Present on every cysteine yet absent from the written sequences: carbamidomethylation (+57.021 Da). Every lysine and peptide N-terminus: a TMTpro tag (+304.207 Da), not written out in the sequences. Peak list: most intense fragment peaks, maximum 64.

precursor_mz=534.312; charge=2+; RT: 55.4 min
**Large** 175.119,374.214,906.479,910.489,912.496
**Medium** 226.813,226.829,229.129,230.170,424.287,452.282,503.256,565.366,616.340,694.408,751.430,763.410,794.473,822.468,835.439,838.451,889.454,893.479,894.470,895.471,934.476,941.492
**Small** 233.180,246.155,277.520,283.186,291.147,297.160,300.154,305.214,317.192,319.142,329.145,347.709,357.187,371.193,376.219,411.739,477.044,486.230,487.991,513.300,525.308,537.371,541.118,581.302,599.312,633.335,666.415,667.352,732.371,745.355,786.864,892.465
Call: FLEGAAR
Confidence: 0.99
Not ruled out: nothing close
PTMs: only the fixed ones; Chemical formula: C42[13C]7H79N11[15N]2O13; Theoretical neutral mass: 1066.6096 Da; Backbone bonds with an ion: 6 of 6; Residues the ladder does not order: none
Peak assignments: 175.119 -> y1+, 229.129 -> y2-NH3+, 246.155 -> y2+, 300.154 -> internal LEG, 305.214 -> tag ion, 317.192 -> y3+, 329.145 -> internal EGAA, 357.187 -> y4-NH3+, 371.193 -> internal LEGA, 374.214 -> y4+, 424.287 -> a1+, 452.282 -> b1+, 486.230 -> y5-NH3+, 503.256 -> y5+, 525.308 -> precursor-H2O++, 537.371 -> a2+, 565.366 -> b2+, 599.312 -> y6-NH3+, 616.340 -> y6+, 666.415 -> a3+, 694.408 -> b3+, 751.430 -> b4+, 794.473 -> a5+, 822.468 -> b5+

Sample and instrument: Proteins were cut into peptides with trypsin. The instrument used was Orbitrap Fusion Lumos.